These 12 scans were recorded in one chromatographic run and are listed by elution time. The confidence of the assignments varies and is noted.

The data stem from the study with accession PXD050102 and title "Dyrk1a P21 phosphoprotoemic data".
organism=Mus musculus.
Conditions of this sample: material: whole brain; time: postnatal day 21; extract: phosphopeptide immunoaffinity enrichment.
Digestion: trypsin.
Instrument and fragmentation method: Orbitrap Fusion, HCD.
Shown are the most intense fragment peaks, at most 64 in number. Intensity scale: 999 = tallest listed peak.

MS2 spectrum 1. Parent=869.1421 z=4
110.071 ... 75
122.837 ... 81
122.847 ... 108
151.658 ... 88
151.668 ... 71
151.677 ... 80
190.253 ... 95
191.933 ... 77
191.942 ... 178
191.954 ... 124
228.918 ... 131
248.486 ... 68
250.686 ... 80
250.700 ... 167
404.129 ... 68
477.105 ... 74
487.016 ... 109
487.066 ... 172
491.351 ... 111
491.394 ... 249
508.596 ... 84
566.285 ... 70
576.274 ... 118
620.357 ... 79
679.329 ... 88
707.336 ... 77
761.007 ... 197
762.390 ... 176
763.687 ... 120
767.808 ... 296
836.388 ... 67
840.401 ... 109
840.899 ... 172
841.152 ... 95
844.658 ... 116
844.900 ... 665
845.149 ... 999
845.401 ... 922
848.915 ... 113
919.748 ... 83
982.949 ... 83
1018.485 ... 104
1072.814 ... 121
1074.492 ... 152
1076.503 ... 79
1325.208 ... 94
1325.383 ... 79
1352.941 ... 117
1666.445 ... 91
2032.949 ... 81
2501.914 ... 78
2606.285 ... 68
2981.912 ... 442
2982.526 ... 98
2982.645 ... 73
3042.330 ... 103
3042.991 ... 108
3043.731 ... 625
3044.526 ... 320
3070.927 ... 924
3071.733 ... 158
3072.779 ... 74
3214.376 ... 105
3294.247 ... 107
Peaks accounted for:
y6 576.27
y11++ 762.39
y11+++ 508.60
y17++ 1018.49
y17+++ 679.33
b3 620.36
b14-H3PO4++ 840.90
parent-H3PO4++++ 844.66
imm. H 110.07
First choice: [TMTpro]-SLDGVS[Phospho]ENHDAGPDGDK[TMTpro]REDDAESGGR
Probability correct: 55%
Lower-ranked matches: [TMTpro]-S[Phospho]LDGVSENHDAGPDGDK[TMTpro]REDDAESGGR - 5%
The doubt is over which residue is modified.

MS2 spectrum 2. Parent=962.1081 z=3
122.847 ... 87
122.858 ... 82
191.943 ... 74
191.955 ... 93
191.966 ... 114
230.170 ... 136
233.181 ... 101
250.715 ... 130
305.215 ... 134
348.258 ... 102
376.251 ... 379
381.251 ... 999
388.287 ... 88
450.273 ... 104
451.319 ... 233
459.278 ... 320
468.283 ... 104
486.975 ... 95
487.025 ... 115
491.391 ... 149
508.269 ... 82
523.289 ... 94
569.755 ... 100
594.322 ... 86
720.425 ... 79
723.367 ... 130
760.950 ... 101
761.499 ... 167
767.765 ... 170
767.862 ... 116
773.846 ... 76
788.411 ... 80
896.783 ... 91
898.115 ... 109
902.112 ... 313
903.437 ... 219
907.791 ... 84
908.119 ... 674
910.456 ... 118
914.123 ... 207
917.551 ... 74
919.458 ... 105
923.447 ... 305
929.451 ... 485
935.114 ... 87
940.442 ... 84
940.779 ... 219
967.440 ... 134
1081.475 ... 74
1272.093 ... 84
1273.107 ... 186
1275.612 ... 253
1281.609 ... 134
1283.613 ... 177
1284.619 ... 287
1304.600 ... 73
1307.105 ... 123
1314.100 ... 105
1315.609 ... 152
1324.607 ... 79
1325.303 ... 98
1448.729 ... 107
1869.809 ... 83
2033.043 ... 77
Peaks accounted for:
y1 451.32
y4 761.50
y4++ 381.25
y6++ 508.27
y11++ 773.85
b1 376.25
b2 523.29
b3 594.32
b4 723.37
b6 967.44
b7 1081.48
b15 1869.81
y6-H3PO4 917.55
y6-H3PO4++ 459.28
y11-H3PO4 1448.73
y15-H3PO4++ 910.46
b5-CH4SO 788.41
b6-CH4SO 903.44
a1 348.26
parent-H3PO4+++ 929.45
parent-CH4SO+++ 940.78
whole tag 305.22
First choice: [TMTpro]-AM[Oxidation]AEEDNGSIGEETDSS[Phospho]PGRK[TMTpro]
Probability correct: 90%
Lower-ranked matches: [TMTpro]-AM[Oxidation]AEEDNGSIGEETDS[Phospho]SPGRK[TMTpro] - 10%
The doubt is over which residue is modified.
Share of listed intensity explained: 43% | Residues whose order the peaks leave open: E5-D6, G8-I10, G11-D15, S16-S17, P18-R20

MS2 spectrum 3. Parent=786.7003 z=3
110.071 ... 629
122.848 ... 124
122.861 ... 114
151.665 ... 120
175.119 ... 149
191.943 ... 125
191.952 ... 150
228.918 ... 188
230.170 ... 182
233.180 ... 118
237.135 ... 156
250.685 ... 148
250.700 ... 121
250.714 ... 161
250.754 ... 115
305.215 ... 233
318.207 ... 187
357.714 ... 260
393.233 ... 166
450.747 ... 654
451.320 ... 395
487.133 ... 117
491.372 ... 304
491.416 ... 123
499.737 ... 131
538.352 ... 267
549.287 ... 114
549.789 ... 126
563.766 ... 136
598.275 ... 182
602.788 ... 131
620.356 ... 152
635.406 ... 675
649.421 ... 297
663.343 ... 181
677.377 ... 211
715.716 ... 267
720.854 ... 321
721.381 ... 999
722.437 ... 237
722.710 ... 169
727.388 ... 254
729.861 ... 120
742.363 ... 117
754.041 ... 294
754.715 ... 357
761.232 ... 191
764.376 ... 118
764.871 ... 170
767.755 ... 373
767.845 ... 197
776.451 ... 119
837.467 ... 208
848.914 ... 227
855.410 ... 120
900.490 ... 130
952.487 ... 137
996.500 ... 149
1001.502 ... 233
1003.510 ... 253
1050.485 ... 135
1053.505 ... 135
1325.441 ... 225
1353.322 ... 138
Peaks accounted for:
y1 451.32
y2 538.35
y3 635.41
y3++ 318.21
y4 722.44
y5 837.47
y6 952.49
b6++ 499.74
b7++ 563.77
b4-H3PO4++ 357.71
b5-H3PO4++ 393.23
b6-H3PO4 900.49
b6-H3PO4++ 450.75
b8-H3PO4++ 598.28
parent-H3PO4+++ 754.04
whole tag 305.22
First choice: [TMTpro]-RSPS[Phospho]ADQS[Phospho]LDDSPSK[TMTpro]
Probability correct: 55%
Lower-ranked matches: [TMTpro]-RS[Phospho]PSADQS[Phospho]LDDSPSK[TMTpro] - 40%
The doubt is over which residue is modified.

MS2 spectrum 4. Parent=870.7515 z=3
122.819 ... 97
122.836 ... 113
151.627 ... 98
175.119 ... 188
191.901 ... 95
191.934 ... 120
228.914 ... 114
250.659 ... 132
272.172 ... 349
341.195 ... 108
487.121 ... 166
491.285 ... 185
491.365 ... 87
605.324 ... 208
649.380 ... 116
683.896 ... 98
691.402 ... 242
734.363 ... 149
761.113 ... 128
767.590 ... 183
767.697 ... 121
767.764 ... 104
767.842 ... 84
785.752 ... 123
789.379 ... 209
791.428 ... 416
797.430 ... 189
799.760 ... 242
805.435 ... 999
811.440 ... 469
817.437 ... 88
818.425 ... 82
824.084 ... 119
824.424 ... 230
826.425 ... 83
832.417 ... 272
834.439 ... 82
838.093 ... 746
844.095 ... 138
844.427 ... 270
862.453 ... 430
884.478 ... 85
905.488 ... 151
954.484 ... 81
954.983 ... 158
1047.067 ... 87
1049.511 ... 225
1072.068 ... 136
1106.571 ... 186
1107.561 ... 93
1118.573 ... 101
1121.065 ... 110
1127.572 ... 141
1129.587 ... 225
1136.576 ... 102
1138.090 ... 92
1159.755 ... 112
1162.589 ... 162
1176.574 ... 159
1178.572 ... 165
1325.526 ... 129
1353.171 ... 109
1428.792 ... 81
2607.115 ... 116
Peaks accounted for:
y1 175.12
y2 272.17
y6 789.38
b4 605.32
b5 734.36
b8 1049.51
b9 1162.59
y3-H3PO4 341.20
y6-H3PO4 691.40
y17-H3PO4++ 954.48
b15-H3PO4++ 862.45
b19-H3PO4++ 1121.07
parent-H3PO4+++ 838.09
y17-H3PO4++ 13C 954.98
First choice: [TMTpro]-GAGDEVSELPAPARS[Phospho]PPRS[Phospho]PR
Probability correct: 90%
Share of listed intensity explained: 29% | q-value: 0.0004 | Residues whose order the peaks leave open: G1-D4, V6-E8, P10-S15, P16-S19

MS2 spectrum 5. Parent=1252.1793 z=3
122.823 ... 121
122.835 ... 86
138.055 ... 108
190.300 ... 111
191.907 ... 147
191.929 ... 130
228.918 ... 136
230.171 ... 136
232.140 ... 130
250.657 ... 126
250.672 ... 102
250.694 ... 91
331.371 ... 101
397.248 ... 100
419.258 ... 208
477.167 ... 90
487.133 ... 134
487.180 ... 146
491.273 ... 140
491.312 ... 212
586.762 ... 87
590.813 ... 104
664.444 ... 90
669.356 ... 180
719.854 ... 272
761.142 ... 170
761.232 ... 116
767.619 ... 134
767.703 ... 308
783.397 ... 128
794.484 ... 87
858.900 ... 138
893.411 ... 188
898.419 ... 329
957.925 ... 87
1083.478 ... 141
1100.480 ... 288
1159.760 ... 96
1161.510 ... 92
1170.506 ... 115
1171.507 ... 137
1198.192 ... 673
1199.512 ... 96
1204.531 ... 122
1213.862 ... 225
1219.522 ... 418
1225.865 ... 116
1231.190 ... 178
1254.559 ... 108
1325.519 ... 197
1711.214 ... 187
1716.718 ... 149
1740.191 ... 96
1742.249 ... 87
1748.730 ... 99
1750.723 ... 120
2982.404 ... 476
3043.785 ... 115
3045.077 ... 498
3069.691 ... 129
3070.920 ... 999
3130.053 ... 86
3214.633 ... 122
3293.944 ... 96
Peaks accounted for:
y2 232.14
y3 664.44
y4++ 397.25
y7++ 590.81
y9++ 719.85
y11++ 858.90
b1 419.26
b3 669.36
b4 783.40
b5 898.42
b7 1100.48
b8 1171.51
y12-H3PO4++ 893.41
y13-H3PO4++ 957.93
b9-CH4SO 1254.56
parent-H3PO4+++ 1219.52
First choice: [TMTpro]-NSYNDSDAM[Oxidation]SSSYES[Phospho]YDEEEEEEK[TMTpro]GR
Probability correct: 90%
Share of listed intensity explained: 26% | Residues whose order the peaks leave open: S2-Y3, S6-D7, M9-S15, Y16-D17, G25-R26

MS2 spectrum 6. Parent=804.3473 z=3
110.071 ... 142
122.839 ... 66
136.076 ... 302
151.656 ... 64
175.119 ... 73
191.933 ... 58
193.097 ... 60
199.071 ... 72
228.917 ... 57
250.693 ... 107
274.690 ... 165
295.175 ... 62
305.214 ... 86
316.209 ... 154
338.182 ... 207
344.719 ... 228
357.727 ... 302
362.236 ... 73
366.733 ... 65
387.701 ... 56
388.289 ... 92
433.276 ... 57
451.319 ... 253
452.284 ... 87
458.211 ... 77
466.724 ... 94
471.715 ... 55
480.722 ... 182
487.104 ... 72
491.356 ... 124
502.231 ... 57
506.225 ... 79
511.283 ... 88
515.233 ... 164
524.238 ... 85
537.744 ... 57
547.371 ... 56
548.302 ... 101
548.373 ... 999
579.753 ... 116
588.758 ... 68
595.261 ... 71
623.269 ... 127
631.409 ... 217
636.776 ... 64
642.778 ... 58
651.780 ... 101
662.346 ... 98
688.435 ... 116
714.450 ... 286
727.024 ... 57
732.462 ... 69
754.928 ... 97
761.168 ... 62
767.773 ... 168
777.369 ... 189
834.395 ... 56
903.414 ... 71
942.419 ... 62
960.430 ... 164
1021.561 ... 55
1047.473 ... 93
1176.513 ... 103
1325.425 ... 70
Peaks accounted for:
y1 451.32
y2 548.37
y2++ 274.69
b1 362.24
b2 433.28
b3 548.30
b4 662.35
b5 777.37
b6 834.40
y3-H3PO4 631.41
y3-H3PO4++ 316.21
y4-H3PO4 732.46
y4-H3PO4++ 366.73
b7-H3PO4 903.41
b8-H3PO4 960.43
b9-H3PO4 1047.47
b10-H3PO4 1176.51
imm. Y 136.08
whole tag 305.21
First choice: [TMTpro]-GADNDGS[Phospho]GSESGYTT[Phospho]PK[TMTpro]
Probability correct: 90%
Lower-ranked matches: [TMTpro]-GADNDGSGS[Phospho]ESGYTT[Phospho]PK[TMTpro] - 5%
The doubt is over which residue is modified.
Share of listed intensity explained: 42% | Residues whose order the peaks leave open: S7-T15

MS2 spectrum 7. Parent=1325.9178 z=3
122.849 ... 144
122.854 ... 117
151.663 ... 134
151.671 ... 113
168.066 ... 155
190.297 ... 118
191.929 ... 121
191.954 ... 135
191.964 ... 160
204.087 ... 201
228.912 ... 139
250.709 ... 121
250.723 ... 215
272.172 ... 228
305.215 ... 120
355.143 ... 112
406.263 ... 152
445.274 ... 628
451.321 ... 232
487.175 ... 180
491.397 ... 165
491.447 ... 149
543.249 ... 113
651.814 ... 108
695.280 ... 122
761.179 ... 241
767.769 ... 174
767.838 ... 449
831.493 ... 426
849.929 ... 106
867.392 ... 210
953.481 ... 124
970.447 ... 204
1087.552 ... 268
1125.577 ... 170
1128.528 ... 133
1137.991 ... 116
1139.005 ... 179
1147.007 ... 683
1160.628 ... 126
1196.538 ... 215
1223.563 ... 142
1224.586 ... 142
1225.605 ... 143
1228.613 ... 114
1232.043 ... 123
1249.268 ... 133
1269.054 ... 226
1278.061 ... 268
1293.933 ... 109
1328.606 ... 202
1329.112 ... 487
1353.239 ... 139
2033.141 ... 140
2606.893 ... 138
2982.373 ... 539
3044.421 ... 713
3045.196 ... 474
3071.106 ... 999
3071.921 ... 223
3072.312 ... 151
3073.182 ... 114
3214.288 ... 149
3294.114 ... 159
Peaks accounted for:
y2 272.17
y12 1087.55
y22++ 1147.01
b2 543.25
y22-H2O++ 1137.99
b2-H3PO4 445.27
b6-H3PO4 867.39
b10-H3PO4 1223.56
whole tag 305.22
First choice: [TMTpro]-GT[Phospho]PSGT[Phospho]PATSPPPAPPC[Carbamidomethyl]PQDDC[Carbamidomethyl]VHGSAAQASATAPR
Probability correct: 40%
Lower-ranked matches: [TMTpro]-GT[Phospho]PSGTPATS[Phospho]PPPAPPC[Carbamidomethyl]PQDDC[Carbamidomethyl]VHGSAAQASATAPR - 10%; [TMTpro]-GT[Phospho]PS[Phospho]GTPATSPPPAPPC[Carbamidomethyl]PQDDC[Carbamidomethyl]VHGSAAQASATAPR - 5%
The doubt is over which residue is modified.

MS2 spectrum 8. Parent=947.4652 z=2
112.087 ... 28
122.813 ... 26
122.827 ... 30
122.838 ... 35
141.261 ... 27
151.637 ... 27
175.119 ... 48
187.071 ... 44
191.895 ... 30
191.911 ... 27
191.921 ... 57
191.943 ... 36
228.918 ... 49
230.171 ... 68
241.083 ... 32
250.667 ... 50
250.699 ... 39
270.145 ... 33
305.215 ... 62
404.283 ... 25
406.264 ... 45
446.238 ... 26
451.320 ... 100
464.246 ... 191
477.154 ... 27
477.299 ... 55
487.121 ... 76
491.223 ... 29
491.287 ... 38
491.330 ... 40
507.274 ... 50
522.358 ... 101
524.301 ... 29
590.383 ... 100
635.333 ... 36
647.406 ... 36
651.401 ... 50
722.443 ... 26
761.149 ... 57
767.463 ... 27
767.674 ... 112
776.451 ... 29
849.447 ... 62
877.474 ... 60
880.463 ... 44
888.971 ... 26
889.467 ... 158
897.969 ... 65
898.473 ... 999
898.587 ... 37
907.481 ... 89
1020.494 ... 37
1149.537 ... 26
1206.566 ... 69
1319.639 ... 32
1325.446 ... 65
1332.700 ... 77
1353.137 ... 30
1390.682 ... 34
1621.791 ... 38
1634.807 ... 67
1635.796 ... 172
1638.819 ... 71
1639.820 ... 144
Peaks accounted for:
y1 175.12
y4 464.25
b1 406.26
b2 477.30
b3 590.38
b4 647.41
b5 776.45
y4-H2O 446.24
y10-H3PO4 1020.49
y11-H3PO4 1149.54
y12-H3PO4 1206.57
y13-H3PO4 1319.64
y14-H3PO4 1390.68
b11-H3PO4 1332.70
parent-H3PO4++ 898.47
internal GE 187.07
imm. R-NH3 112.09
whole tag 305.22
First choice: [TMTpro]-TALGES[Phospho]TASLDSTTR
Probability correct: 45%
Lower-ranked matches: [TMTpro]-TALGESTAS[Phospho]LDSTTR - 35%; [TMTpro]-TALGEST[Phospho]ASLDSTTR - 20%
The doubt is over which residue is modified.

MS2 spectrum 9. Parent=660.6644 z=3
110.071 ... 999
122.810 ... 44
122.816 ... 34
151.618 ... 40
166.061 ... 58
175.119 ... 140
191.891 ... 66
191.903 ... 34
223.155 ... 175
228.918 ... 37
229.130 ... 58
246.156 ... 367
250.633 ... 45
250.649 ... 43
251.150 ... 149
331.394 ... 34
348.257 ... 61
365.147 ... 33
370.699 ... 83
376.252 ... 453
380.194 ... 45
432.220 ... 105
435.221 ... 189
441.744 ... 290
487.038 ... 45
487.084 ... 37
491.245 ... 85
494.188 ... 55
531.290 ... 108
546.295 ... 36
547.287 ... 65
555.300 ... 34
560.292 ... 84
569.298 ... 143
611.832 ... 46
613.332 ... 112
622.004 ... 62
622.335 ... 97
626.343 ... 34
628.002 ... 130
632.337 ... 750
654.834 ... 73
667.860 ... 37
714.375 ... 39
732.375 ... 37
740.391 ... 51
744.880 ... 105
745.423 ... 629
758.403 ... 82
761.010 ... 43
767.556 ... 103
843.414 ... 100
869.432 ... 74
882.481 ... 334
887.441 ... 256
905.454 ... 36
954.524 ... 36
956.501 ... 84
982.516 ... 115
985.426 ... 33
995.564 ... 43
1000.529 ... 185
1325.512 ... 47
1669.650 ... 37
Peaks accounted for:
y1 175.12
y2 246.16
y4 432.22
y5 531.29
y6 632.34
y7 745.42
y8 882.48
y8++ 441.74
y9 995.56
b1 376.25
b6 985.43
y2-NH3 229.13
y12-H3PO4++ 654.83
b5-H3PO4 758.40
b6-H3PO4 887.44
b7-H3PO4 1000.53
b8-H3PO4++ 569.30
a1 348.26
parent-H3PO4+++ 628.00
internal IH-CO 223.16
internal IH 251.15
internal EIH 380.19
imm. H 110.07
First choice: [TMTpro]-APTS[Phospho]DEIHITVGEAR
Probability correct: 95%
Lower-ranked matches: [TMTpro]-APT[Phospho]SDEIHITVGEAR - 5%
The doubt is over which residue is modified.
Share of listed intensity explained: 69% | Residues whose order the peaks leave open: P2-E6, G12-E13

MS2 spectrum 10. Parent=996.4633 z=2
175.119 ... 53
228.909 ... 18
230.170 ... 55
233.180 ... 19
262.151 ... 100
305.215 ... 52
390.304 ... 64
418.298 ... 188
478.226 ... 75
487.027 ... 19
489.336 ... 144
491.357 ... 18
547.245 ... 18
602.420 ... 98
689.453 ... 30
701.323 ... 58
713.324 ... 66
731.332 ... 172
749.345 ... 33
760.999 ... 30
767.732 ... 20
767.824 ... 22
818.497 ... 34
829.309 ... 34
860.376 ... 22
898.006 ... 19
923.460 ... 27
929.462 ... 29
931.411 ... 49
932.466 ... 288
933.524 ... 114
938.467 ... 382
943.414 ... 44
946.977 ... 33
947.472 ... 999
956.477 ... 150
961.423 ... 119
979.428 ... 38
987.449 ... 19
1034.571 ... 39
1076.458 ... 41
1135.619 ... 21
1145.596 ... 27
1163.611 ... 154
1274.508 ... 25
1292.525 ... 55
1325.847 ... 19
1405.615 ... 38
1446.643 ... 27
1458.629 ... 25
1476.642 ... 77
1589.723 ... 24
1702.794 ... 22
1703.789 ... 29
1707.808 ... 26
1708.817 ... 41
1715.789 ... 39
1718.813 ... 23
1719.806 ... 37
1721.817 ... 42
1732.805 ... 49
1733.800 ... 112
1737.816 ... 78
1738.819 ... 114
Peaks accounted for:
y1 175.12
y2 262.15
y4 478.23
y7 829.31
b1 418.30
b2 489.34
b3 602.42
b4 689.45
b5 818.50
b6 933.52
b7 1034.57
b8 1163.61
y5-H3PO4 547.25
y7-H3PO4 731.33
y8-H3PO4 860.38
y9-H3PO4 961.42
y10-H3PO4 1076.46
y12-H3PO4 1292.53
y13-H3PO4 1405.62
y14-H3PO4 1476.64
b8-H2O 1145.60
a1 390.30
a8 1135.62
parent-H3PO4++ 947.47
parent-H2O++ 987.45
whole tag 305.22
First choice: [TMTpro]-LALSEDTEPSS[Phospho]SESR
Probability correct: 80%
Lower-ranked matches: [TMTpro]-LALSEDTEPS[Phospho]SSESR - 15%
The doubt is over which residue is modified.

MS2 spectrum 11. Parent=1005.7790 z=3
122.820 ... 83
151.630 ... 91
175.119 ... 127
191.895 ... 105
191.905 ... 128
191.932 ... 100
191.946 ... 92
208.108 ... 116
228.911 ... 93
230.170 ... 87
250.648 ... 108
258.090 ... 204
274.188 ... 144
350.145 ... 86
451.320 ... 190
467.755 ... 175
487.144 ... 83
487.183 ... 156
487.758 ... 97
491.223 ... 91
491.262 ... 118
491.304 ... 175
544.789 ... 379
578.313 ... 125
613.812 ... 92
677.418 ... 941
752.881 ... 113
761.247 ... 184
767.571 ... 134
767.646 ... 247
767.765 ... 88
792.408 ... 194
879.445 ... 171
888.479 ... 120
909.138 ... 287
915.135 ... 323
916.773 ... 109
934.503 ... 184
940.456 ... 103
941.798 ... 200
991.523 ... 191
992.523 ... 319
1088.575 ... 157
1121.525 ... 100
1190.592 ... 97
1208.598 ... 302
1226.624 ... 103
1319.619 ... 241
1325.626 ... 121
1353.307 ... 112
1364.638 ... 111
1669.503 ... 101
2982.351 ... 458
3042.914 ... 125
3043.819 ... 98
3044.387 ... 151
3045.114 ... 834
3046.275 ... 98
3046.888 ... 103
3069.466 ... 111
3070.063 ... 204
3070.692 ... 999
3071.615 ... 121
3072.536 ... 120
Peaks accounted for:
y1 451.32
y3 677.42
y5 934.50
y5++ 467.76
y6 991.52
y7 1088.58
y7++ 544.79
b3 578.31
b5 792.41
b6 879.45
b7 992.52
b9 1208.60
b9-H2O 1190.59
First choice: [TMTpro]-SADVDSLSESS[Phospho]PNSS[Phospho]PGPC[Carbamidomethyl]PEK[TMTpro]
Probability correct: 55%
Lower-ranked matches: [TMTpro]-SADVDSLSESS[Phospho]PNS[Phospho]SPGPC[Carbamidomethyl]PEK[TMTpro] - 15%; [TMTpro]-SADVDSLSESSPNS[Phospho]S[Phospho]PGPC[Carbamidomethyl]PEK[TMTpro] - 10%; [TMTpro]-SADVDSLSES[Phospho]SPNSS[Phospho]PGPC[Carbamidomethyl]PEK[TMTpro] - 5%
The doubt is over which residue is modified.

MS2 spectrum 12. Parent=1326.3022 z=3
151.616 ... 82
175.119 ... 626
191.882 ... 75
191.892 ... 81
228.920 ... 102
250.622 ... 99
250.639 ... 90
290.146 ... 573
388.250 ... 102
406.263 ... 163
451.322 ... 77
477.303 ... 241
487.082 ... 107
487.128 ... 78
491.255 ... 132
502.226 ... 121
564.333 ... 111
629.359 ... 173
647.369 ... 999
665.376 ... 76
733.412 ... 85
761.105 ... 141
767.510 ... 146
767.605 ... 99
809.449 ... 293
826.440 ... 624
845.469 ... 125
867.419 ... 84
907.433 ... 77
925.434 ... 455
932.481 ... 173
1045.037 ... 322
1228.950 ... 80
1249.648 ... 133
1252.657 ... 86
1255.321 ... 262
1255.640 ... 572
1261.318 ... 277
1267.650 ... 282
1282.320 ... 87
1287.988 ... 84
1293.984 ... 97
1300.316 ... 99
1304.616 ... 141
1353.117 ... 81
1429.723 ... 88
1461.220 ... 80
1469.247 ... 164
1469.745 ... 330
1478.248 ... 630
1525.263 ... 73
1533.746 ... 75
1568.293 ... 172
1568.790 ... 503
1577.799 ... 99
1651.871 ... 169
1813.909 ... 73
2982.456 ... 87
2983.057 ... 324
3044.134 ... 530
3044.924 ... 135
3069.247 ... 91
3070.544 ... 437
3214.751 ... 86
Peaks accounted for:
y1 175.12
y2 290.15
y4 502.23
y13++ 733.41
y15 1651.87
y15++ 826.44
b1 406.26
b2 477.30
b3 564.33
b4 665.38
b4-H2O 647.37
b6-H3PO4 845.47
b6-H2O 925.43
First choice: [TMTpro]-TASTPT[Phospho]PPQTGGS[Phospho]LEPQPNGESPQVAVIIRPDDR
Probability correct: 25%
Lower-ranked matches: [TMTpro]-TAST[Phospho]PTPPQTGGS[Phospho]LEPQPNGESPQVAVIIRPDDR - 25%; [TMTpro]-TASTPT[Phospho]PPQT[Phospho]GGSLEPQPNGESPQVAVIIRPDDR - 15%; [TMTpro]-TAST[Phospho]PTPPQT[Phospho]GGSLEPQPNGESPQVAVIIRPDDR - 15%
The doubt is over which residue is modified.